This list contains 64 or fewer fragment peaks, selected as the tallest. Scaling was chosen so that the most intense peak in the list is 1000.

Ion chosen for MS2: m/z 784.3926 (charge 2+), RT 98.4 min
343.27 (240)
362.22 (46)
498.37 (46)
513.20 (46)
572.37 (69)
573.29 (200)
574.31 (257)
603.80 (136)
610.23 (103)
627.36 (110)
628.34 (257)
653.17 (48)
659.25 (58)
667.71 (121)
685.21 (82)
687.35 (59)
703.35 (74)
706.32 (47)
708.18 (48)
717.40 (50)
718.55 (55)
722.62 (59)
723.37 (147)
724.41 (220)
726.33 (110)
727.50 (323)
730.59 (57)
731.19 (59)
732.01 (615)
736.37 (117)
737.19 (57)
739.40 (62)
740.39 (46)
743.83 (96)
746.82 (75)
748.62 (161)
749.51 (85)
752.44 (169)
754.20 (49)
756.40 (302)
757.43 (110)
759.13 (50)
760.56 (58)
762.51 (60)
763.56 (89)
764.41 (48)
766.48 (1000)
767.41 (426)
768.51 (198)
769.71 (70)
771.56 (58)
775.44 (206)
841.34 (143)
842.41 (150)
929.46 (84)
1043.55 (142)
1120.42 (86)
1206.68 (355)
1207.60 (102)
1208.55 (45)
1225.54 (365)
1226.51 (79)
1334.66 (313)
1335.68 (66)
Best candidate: (+229.16)-IPSTVDSNYQQS - 99%
Calculated mass: 1566.7729 Da | Mass error: -1.4 ppm | Bonds covered: 8 of 11 | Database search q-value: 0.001 | Source protein: Myotilin (Myot, Q9JIF9) | Taxon: Mus musculus
Explained peaks: b(1) at 343.27 | y(3) at 362.22 | b(4) at 628.34 | y(6) at 726.33 | b(5) at 727.50 | precursor-18^2+ at 775.44 | y(7) at 841.34 | b(6) at 842.41 | b(7) at 929.46 | b(8) at 1043.55 | b(9) at 1206.68 | b(9) isotope at 1207.60 | y(11) at 1225.54 | y(11) isotope at 1226.51 | b(10) at 1334.66 | b(10) isotope at 1335.68

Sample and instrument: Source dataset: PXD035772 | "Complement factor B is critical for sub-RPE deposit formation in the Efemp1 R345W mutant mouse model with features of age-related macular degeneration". Sample organism: Mus musculus. The protease used was trypsin. The spectra come from Orbitrap Fusion Lumos, and fragmentation was by CID. The fragment scans are low resolution (about ±0.5 m/z).